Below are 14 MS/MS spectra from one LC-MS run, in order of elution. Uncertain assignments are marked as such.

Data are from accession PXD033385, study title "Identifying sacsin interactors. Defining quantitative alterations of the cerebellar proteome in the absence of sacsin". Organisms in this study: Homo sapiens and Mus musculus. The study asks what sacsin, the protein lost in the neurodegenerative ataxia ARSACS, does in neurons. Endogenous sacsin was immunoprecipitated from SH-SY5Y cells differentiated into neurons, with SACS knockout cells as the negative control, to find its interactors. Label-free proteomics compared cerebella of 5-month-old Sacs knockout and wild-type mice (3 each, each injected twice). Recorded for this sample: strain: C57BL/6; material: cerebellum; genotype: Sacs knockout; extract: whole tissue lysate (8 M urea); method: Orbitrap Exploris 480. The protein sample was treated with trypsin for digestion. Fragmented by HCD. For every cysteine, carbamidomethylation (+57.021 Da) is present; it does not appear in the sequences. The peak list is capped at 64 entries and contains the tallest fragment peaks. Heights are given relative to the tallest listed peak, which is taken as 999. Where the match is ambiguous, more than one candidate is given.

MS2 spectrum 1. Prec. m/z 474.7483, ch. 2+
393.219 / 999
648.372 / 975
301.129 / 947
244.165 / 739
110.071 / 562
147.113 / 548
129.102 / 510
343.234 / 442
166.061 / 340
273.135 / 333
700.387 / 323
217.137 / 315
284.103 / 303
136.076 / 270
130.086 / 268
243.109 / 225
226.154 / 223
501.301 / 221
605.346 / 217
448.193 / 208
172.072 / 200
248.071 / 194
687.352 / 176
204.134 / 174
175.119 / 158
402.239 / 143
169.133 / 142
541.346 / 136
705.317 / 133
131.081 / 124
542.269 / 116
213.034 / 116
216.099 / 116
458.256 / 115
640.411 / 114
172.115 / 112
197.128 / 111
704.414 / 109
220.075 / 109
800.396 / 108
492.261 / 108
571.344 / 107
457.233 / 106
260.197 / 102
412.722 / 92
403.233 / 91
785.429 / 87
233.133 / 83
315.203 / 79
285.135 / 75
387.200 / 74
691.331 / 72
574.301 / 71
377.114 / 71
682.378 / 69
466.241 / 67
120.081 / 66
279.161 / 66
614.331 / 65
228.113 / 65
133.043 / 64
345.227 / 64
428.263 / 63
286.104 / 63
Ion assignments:
mz,ion
147.113,y(1)
244.165,y(2)
315.203,y(3)
402.239,y(4)
501.301,y(5)
648.372,y(6)
785.429,y(7)
393.219,y(7)(2+)
301.129,b(2)
448.193,b(3)
129.102,y(1)-H2O
130.086,y(1)-NH3
226.154,y(2)-H2O
273.135,a(2)
466.241,prec-NH3(2+)
285.135,internal-HF
110.071,imm(H)
120.081,imm(F)
136.076,imm(Y)
Match: YHFVSAPK
Probability correct: 99%

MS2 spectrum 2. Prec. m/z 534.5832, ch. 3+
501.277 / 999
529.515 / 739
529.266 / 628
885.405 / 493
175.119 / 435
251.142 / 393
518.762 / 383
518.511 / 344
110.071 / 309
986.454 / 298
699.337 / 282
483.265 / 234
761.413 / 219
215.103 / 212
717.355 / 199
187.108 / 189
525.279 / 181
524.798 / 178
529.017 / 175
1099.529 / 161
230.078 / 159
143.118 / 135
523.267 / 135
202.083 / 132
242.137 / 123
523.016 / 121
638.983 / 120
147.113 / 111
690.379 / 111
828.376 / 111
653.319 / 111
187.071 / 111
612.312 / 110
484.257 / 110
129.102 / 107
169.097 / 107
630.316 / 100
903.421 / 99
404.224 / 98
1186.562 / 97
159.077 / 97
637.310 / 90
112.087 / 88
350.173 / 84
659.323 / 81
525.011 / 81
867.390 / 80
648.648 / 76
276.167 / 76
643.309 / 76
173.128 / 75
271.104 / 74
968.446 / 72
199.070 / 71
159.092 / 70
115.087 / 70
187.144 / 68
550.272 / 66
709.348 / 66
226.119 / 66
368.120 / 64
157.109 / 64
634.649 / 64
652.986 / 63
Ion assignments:
mz,ion
175.119,y(1)
276.167,y(2)
404.224,y(3)
501.277,y(4)
251.142,y(4)(2+)
630.316,y(5)
699.337,y(6)
350.173,y(6)(2+)
828.376,y(7)
885.405,y(8)
986.454,y(9)
1099.529,y(10)
550.272,y(10)(2+)
1186.562,y(11)
637.310,y(12)(2+)
215.103,b(2)
717.355,b(7)
903.421,b(9)
157.109,y(1)-H2O
483.265,y(4)-H2O
484.257,y(4)-NH3
242.137,y(4)-H2O(2+)
612.312,y(5)-H2O
867.390,y(8)-H2O
968.446,y(9)-H2O
187.108,a(2)
159.077,internal-TG
187.071,internal-GE
199.070,internal-ES(-h2o)
202.083,internal-NS
226.119,internal-PQ
230.078,internal-DN
112.087,imm(R-NH3)
Match: VDNSSLTGES(-h2o)EPQTR
Probability correct: 50%
Not ruled out: VDNSSLTGE(-h2o)SEPQTR (prob. 35%); VDNSSLTGESE(-h2o)PQTR (prob. 5%)
Too few site-determining ions to place the modification firmly.

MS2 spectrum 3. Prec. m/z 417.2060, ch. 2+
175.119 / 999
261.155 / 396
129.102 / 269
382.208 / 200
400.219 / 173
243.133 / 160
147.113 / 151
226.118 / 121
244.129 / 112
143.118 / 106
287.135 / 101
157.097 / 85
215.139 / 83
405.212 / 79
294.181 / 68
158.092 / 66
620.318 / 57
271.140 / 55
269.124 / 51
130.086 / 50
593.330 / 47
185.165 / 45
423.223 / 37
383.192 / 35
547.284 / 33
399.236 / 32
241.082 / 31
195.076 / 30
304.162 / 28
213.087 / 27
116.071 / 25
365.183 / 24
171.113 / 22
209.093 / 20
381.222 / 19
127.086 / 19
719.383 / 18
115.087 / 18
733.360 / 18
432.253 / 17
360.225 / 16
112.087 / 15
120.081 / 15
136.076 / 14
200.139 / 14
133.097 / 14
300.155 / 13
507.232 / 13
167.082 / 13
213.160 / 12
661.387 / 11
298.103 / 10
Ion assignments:
mz,ion
147.113,y(1)
294.181,y(2)
423.223,y(3)
593.330,y(5)
241.082,b(2)
298.103,b(3)
129.102,y(1)-H2O
130.086,y(1)-NH3
405.212,y(3)-H2O
213.087,a(2)
120.081,imm(F)
Match: EE(-h2o)GIEFK
Probability correct: 20%
Not ruled out: E(-h2o)EGIEFK (prob. 20%)
Too few site-determining ions to place the modification firmly.

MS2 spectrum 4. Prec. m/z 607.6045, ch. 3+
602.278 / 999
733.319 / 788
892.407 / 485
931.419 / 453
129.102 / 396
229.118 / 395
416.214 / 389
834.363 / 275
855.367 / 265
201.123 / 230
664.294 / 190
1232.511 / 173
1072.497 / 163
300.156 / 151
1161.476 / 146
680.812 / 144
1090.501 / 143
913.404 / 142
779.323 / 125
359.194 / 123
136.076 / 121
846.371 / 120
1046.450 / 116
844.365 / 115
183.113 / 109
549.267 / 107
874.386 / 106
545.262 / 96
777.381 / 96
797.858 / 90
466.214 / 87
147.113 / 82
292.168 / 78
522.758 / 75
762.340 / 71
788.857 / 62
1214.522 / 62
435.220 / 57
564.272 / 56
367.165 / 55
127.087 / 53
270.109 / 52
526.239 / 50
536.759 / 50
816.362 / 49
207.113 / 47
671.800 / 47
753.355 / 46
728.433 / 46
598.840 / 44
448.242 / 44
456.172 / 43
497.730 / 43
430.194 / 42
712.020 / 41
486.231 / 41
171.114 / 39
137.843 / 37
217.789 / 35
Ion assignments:
mz,ion
147.113,y(1)
359.194,y(3)
416.214,y(4)
545.262,y(5)
602.278,y(6)
229.118,b(2)
300.156,b(3)
777.381,b(7)
892.407,b(8)
1072.497,b(10)
129.102,y(1)-H2O
486.231,b(9)-H2O(2+)
201.123,a(2)
270.109,internal-GPD
292.168,internal-YK
430.194,internal-KADD
136.076,imm(Y)
Match: LDAYKADDPT(-h2o)M(ox)GEGPDK
Probability correct: 50%
Not ruled out: LDAYKADD(-h2o)P(ox)TMGEGPDK (prob. 35%)
Too few site-determining ions to place the modification firmly.

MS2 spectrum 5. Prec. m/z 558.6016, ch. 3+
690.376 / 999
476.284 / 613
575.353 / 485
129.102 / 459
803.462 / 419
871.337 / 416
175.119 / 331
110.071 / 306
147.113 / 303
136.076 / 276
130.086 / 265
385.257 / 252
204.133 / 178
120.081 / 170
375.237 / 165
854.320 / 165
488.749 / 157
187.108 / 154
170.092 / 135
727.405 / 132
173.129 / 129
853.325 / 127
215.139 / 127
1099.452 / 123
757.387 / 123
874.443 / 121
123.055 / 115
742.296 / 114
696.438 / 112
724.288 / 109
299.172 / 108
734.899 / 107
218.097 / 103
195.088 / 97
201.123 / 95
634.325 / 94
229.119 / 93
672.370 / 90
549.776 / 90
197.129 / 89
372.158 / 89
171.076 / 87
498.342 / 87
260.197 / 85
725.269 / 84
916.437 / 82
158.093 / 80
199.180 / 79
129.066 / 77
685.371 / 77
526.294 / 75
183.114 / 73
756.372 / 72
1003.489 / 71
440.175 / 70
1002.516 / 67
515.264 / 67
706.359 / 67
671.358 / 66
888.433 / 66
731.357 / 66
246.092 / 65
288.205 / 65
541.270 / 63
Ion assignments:
mz,ion
175.119,y(1)
288.205,y(2)
375.237,y(3)
476.284,y(4)
575.353,y(5)
690.376,y(6)
803.462,y(7)
246.092,b(2)
440.175,b(4)
742.296,b(7)
871.337,b(8)
1099.452,b(10)
158.093,y(1)-NH3
672.370,y(6)-H2O
724.288,b(7)-H2O
725.269,b(7)-NH3
853.325,b(8)-H2O
854.320,b(8)-NH3
218.097,a(2)
173.129,internal-VT-CO
183.114,internal-VT-H2O
195.088,internal-GH
201.123,internal-VT
229.119,internal-ID
110.071,imm(H)
Match: NMGHSNTEIDVTSLR
Probability correct: 99%

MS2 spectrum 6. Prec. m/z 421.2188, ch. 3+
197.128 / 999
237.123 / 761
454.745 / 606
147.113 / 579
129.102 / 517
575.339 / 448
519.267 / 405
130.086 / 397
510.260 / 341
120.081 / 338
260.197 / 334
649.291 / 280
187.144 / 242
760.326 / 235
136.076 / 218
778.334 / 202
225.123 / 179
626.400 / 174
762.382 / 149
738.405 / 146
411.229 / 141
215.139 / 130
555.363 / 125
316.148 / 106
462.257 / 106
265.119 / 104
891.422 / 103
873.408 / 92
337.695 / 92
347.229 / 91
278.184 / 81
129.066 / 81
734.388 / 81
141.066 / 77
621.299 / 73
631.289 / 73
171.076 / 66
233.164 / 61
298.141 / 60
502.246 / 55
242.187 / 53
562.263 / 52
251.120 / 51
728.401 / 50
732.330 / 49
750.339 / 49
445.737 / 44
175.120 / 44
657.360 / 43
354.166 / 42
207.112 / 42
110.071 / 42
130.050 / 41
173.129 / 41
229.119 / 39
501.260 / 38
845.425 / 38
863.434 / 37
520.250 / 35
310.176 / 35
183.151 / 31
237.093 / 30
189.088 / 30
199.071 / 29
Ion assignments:
mz,ion
147.113,y(1)
260.197,y(2)
337.695,y(5)(2+)
411.229,y(6)(2+)
454.745,y(7)(2+)
519.267,y(8)(2+)
225.123,b(2)
354.166,b(3)
873.408,b(7)
129.102,y(1)-H2O
130.086,y(1)-NH3
242.187,y(2)-H2O
501.260,y(4)-NH3
657.360,y(5)-NH3
445.737,y(7)-H2O(2+)
510.260,y(8)-H2O(2+)
207.112,b(2)-H2O
197.128,a(2)
520.250,internal-ESFR
562.263,internal-FREE
120.081,imm(F)
Match: (pyro)-ELESFREELK
Probability correct: 70%

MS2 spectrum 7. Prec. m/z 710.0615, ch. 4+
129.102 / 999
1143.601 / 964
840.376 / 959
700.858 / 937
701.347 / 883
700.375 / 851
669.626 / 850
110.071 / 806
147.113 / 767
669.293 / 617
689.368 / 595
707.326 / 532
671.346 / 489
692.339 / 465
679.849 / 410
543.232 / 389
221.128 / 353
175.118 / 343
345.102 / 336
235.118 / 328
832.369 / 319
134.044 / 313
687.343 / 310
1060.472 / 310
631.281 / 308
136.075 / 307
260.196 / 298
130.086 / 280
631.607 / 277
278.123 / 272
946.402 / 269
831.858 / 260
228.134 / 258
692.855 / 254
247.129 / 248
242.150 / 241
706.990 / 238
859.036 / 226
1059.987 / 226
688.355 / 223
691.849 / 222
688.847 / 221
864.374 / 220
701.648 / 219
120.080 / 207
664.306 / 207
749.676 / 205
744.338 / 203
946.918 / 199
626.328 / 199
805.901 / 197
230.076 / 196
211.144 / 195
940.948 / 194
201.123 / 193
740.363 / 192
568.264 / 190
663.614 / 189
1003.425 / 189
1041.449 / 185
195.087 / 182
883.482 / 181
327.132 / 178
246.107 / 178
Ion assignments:
mz,ion
134.044,y(1)
247.129,y(2)
832.369,y(8)
946.402,y(9)
195.087,b(2)
543.232,b(5)
669.293,b(12)(2+)
840.376,b(15)(2+)
631.281,b(17)(3+)
1003.425,b(18)(2+)
1059.987,b(19)(2+)
706.990,b(19)(3+)
749.676,b(20)(3+)
864.374,b(24)(3+)
831.858,b(15)-NH3(2+)
230.076,internal-GGD
327.132,internal-NPD
345.102,internal-GGDD
110.071,imm(H)
136.075,imm(Y)
707.326,b(19)(3+) M+1
Match: HGGYQPSDEHKTDLNPDNLQGGDDLD
Probability correct: 90%

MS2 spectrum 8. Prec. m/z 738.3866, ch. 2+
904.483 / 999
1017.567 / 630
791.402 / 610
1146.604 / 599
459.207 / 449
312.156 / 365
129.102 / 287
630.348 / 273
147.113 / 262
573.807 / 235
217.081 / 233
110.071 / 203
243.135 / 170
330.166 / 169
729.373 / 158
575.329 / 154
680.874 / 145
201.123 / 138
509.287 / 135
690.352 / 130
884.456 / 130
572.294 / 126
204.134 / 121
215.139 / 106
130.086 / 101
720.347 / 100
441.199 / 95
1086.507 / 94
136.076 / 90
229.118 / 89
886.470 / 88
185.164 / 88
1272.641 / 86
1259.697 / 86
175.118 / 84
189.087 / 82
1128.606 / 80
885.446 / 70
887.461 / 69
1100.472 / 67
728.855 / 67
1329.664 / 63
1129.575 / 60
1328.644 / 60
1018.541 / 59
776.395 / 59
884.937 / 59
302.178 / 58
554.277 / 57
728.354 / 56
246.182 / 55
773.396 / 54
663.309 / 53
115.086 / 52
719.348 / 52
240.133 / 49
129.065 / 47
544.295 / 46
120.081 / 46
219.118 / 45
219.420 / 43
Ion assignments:
mz,ion
147.113,y(1)
204.134,y(2)
575.329,y(5)
690.352,y(6)
791.402,y(7)
904.483,y(8)
1017.567,y(9)
509.287,y(9)(2+)
1146.604,y(10)
573.807,y(10)(2+)
1259.697,y(11)
630.348,y(11)(2+)
680.874,y(12)(2+)
217.081,b(2)
330.166,b(3)
459.207,b(4)
572.294,b(5)
1272.641,b(11)
1329.664,b(12)
129.102,y(1)-H2O
130.086,y(1)-NH3
773.396,y(7)-H2O
886.470,y(8)-H2O
887.461,y(8)-NH3
1128.606,y(10)-H2O
1129.575,y(10)-NH3
312.156,b(3)-H2O
441.199,b(4)-H2O
554.277,b(5)-H2O
189.087,a(2)
544.295,a(5)
215.139,internal-TI
243.135,internal-IE
Match: DTIEIITDRQSGK
Probability correct: 99%

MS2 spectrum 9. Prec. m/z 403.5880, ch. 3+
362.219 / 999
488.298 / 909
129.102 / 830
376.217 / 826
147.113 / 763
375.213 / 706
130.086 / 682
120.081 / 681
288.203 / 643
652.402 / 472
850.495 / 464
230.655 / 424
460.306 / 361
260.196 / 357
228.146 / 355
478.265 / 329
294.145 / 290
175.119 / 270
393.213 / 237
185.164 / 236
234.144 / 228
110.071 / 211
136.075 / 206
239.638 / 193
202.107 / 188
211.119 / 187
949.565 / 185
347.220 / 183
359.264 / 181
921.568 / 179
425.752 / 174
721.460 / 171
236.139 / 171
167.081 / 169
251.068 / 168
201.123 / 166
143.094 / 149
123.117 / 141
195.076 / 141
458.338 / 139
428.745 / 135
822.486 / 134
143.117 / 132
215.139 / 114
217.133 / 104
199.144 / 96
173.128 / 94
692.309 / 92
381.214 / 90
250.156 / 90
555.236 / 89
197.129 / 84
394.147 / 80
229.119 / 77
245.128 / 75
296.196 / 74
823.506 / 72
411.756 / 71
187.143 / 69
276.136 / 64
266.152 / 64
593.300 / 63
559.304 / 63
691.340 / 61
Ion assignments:
mz,ion
147.113,y(1)
260.196,y(2)
359.264,y(3)
458.338,y(4)
721.460,y(7)
228.146,b(2)
375.213,b(3)
488.298,b(4)
376.217,b(7)(2+)
850.495,b(8)
425.752,b(8)(2+)
949.565,b(9)
129.102,y(1)-H2O
130.086,y(1)-NH3
211.119,b(2)-NH3
236.139,b(4)-NH3(2+)
347.220,a(3)
460.306,a(4)
921.568,a(9)
167.081,internal-PS(-h2o)
197.129,internal-PV
199.144,internal-VV
266.152,internal-S(-h2o)PV
296.196,internal-PVV
120.081,imm(F)
Match: ARFLPS(-h2o)PVVIK
Probability correct: 85%

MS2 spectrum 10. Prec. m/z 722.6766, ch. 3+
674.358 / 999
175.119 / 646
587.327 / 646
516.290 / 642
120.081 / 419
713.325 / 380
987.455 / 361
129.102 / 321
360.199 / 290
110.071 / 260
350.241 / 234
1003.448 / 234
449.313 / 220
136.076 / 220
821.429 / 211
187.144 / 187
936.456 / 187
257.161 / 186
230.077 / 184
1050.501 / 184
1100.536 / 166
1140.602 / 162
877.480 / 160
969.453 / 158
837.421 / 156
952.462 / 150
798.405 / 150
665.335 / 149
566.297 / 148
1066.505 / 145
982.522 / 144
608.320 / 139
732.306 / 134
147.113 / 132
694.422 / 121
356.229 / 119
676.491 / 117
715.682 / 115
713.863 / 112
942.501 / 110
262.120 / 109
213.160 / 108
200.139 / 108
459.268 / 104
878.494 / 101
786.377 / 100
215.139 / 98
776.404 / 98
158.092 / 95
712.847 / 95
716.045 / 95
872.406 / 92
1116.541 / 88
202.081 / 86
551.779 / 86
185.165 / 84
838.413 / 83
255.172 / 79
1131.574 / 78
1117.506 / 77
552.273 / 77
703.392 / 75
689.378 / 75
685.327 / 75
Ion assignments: none made
Match: none found

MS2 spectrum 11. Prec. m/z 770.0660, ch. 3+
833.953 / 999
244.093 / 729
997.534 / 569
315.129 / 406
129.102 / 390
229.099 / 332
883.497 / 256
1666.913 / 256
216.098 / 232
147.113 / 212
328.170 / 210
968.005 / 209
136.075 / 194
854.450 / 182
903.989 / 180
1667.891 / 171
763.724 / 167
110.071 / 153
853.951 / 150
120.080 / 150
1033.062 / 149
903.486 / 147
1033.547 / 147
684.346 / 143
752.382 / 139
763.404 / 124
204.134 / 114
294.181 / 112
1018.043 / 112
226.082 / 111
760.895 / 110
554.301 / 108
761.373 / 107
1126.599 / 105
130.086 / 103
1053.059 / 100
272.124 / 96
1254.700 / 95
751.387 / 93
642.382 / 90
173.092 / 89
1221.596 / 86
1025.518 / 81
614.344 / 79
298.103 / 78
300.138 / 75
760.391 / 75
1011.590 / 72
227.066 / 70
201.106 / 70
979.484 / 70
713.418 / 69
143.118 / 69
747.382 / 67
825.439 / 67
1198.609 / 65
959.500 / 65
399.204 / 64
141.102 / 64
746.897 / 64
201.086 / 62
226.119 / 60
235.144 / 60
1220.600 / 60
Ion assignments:
mz,ion
147.113,y(1)
642.382,y(6)
713.418,y(7)
1011.590,y(10)
1126.599,y(11)
1254.700,y(12)
1666.913,y(16)
833.953,y(16)(2+)
997.534,y(19)(2+)
1033.062,y(20)(2+)
244.093,b(2)
315.129,b(3)
129.102,y(1)-H2O
130.086,y(1)-NH3
825.439,y(16)-NH3(2+)
226.082,b(2)-H2O
227.066,b(2)-NH3
298.103,b(3)-NH3
216.098,a(2)
173.092,internal-EA-CO
201.086,internal-EA
201.106,internal-PM-CO
226.119,internal-AGP
229.099,internal-PM
300.138,internal-APM
328.170,internal-PMV
399.204,internal-APMV
Match: NEAPMVPESVKN(deam)QGLAGPELVK
Probability correct: 85%

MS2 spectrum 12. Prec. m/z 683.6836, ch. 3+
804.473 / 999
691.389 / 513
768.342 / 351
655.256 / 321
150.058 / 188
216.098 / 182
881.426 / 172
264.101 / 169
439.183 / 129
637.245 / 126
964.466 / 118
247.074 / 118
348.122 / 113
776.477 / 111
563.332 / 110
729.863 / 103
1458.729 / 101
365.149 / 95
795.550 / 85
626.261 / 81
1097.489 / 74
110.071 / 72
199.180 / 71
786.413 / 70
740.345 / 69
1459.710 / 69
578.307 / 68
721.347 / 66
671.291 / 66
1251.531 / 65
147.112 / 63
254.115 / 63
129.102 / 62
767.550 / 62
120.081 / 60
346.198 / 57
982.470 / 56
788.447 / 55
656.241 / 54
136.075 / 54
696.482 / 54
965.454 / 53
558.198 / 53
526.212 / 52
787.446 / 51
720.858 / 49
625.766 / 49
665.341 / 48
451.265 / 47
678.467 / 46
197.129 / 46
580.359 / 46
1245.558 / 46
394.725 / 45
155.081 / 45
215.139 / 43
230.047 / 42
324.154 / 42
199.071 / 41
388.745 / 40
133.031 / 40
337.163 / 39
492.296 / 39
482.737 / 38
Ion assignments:
mz,ion
150.058,y(1)
264.101,y(2)
365.149,y(3)
1245.558,y(11)
492.296,b(4)
563.332,b(5)
691.389,b(6)
346.198,b(6)(2+)
804.473,b(7)
451.265,b(8)(2+)
665.341,b(12)(2+)
1458.729,b(13)
729.863,b(13)(2+)
786.413,b(14)(2+)
247.074,y(2)-NH3
348.122,y(3)-NH3
787.446,b(7)-NH3
720.858,b(13)-H2O(2+)
721.347,b(13)-NH3(2+)
199.180,a(2)
776.477,a(7)
197.129,internal-IT-H2O
215.139,internal-IT
216.098,internal-TN
324.154,internal-PPE
337.163,internal-QHA
439.183,internal-PPED
526.212,internal-PPEDS
655.256,internal-PPEDSE
671.291,internal-PEDSEI
110.071,imm(H)
Match: LIQHAQIPPEDSEIITNM
Probability correct: 99%

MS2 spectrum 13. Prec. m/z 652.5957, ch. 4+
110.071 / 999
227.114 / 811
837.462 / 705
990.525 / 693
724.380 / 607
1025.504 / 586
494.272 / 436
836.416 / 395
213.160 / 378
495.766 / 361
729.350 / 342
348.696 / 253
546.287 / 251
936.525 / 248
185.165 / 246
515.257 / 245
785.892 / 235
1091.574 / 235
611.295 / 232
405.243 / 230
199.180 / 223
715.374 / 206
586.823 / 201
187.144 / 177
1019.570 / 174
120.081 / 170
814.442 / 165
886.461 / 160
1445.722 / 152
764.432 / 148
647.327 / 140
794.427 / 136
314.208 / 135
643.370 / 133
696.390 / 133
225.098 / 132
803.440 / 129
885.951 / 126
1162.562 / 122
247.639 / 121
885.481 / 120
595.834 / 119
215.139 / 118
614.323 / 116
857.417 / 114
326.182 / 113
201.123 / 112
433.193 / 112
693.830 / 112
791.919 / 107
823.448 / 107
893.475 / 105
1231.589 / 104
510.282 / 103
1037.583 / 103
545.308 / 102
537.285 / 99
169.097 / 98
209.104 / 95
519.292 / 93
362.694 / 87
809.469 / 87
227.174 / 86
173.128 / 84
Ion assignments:
mz,ion
227.114,y(2)
326.182,y(3)
494.272,y(5)
247.639,y(5)(2+)
857.417,y(8)
1025.504,y(10)
1162.562,y(11)
693.830,y(13)(2+)
729.350,y(14)(2+)
785.892,y(15)(2+)
836.416,y(16)(2+)
885.951,y(17)(2+)
227.174,b(2)
314.208,b(3)
611.295,b(5)
724.380,b(6)
362.694,b(6)(2+)
837.462,b(7)
936.525,b(8)
1037.583,b(9)
519.292,b(9)(2+)
209.104,y(2)-H2O
1019.570,b(9)-H2O
199.180,a(2)
696.390,a(6)
809.469,a(7)
169.097,internal-PA
173.128,internal-LS-CO
185.165,internal-LV-CO
187.144,internal-TL-CO
201.123,internal-LS
213.160,internal-LV
215.139,internal-TL
225.098,internal-SH
433.193,internal-ASHH
110.071,imm(H)
120.081,imm(F)
Match: LLSHCLLVTLASHHPADFTPAVHA
Probability correct: 99%

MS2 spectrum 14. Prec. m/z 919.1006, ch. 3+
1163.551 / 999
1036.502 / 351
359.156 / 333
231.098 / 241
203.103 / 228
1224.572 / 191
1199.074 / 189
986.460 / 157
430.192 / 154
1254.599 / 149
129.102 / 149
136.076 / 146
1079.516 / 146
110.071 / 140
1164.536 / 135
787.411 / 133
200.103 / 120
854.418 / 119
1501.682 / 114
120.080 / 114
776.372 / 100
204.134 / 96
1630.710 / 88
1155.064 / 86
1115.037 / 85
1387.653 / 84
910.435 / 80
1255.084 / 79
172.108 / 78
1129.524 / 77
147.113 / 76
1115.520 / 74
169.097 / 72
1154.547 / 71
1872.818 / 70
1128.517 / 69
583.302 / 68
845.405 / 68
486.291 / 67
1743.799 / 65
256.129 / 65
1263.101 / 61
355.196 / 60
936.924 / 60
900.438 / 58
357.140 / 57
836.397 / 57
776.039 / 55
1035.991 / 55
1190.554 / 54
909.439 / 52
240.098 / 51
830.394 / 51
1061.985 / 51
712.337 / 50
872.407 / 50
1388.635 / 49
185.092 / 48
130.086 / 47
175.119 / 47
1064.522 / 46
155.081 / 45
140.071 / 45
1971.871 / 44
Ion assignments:
mz,ion
147.113,y(1)
204.134,y(2)
1036.502,y(9)
1224.572,y(11)
1501.682,y(13)
1630.710,y(14)
1743.799,y(15)
872.407,y(15)(2+)
936.924,y(16)(2+)
986.460,y(17)(2+)
1035.991,y(18)(2+)
1079.516,y(19)(2+)
1115.037,y(20)(2+)
1163.551,y(21)(2+)
1199.074,y(22)(2+)
1263.101,y(23)(2+)
231.098,b(2)
359.156,b(3)
430.192,b(4)
1154.547,b(21)(2+)
129.102,y(1)-H2O
130.086,y(1)-NH3
1190.554,y(22)-NH3(2+)
203.103,a(2)
169.097,internal-AP
172.108,internal-QA-CO
200.103,internal-QA
256.129,internal-PAS
355.196,internal-PASV
120.080,imm(F)
136.076,imm(Y)
Match: TEQAPASVVELENYGMPFSRTEDGK
Probability correct: 99%